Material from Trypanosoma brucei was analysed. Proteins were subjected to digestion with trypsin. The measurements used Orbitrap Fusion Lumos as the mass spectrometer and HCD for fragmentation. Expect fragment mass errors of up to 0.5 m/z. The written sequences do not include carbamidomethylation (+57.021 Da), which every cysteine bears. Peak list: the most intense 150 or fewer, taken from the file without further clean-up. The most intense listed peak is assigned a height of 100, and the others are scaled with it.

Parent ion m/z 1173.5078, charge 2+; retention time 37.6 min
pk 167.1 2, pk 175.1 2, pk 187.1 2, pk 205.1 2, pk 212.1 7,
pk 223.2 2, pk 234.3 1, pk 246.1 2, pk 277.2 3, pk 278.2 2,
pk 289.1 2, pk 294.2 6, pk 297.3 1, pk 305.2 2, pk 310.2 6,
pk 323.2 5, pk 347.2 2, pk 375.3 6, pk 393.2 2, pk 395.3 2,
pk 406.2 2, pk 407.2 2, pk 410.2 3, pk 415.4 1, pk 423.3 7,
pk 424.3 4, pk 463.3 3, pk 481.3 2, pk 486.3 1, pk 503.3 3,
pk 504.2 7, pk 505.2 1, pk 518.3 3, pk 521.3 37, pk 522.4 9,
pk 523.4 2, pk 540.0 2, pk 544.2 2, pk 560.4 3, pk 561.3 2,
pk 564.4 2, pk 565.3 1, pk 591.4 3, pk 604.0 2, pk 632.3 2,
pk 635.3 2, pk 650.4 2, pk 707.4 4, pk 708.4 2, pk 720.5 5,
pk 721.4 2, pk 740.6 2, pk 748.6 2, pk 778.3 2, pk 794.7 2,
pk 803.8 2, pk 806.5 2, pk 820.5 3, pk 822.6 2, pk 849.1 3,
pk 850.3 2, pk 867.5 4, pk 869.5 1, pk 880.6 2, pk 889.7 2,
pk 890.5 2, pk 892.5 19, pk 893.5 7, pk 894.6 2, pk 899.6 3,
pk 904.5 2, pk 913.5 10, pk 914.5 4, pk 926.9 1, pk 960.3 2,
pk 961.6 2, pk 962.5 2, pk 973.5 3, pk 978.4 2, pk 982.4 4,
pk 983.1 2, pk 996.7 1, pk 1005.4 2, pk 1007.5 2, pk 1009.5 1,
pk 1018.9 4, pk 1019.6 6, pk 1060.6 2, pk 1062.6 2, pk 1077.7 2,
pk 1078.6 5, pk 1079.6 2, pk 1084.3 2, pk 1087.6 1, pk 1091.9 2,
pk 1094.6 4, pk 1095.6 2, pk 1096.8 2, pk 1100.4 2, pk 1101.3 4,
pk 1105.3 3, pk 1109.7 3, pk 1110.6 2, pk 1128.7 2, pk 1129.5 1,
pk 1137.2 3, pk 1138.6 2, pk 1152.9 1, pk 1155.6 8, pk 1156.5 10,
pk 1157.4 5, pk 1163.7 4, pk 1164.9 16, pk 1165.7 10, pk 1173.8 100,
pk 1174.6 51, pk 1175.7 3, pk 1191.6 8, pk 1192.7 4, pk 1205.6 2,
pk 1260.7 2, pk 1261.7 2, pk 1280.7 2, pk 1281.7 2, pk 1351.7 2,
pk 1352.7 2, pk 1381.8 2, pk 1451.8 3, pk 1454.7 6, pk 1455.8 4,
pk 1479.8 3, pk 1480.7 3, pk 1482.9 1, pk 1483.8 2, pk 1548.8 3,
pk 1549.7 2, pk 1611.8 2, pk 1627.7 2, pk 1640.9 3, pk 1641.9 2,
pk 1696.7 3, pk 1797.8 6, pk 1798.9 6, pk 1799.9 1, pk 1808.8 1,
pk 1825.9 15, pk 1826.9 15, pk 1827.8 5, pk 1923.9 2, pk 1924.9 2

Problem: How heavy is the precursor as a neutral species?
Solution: Neutral mass = 2 × (m/z − 1.00728) = 2345.001 Da.

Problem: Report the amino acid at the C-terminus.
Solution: Lysine, written K.

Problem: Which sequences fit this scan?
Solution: HREPAEGDWLCQCGEPNYK
Chance of being right: 99%

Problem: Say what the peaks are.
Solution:
ion	m/z
b2-NH3	277.2
b2	294.2
y2	310.2
a3	395.3
y3-NH3	407.2
b3	423.3
y3	424.3
y4-NH3	504.2
y4-NH3+i	505.2
y4	521.3
y4+i	522.4
b5	591.4
y5-H2O	632.3
y5	650.4
y6	707.4
y6+i	708.4
b6	720.5
b6+i	721.4
b13(2+)	820.5
b14(2+)	849.1
y7	867.5
b8	892.5
b8+i	893.5
b15(2+)	913.5
b9	1078.6
b9+i	1079.6
y18(2+)	1105.3
y9-NH3	1138.6
y9	1155.6
a10	1163.7
p-H2O(2+)	1164.9
b10	1191.6
b10+i	1192.7
b11	1351.7
b11+i	1352.7
y11	1454.7
y11+i	1455.8
b12	1479.8
b12+i	1480.7
b14	1696.7
a15	1797.8
b15	1825.9
y16	1923.9
y16+i	1924.9

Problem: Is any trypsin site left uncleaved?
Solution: Count: 1. Location: after R2.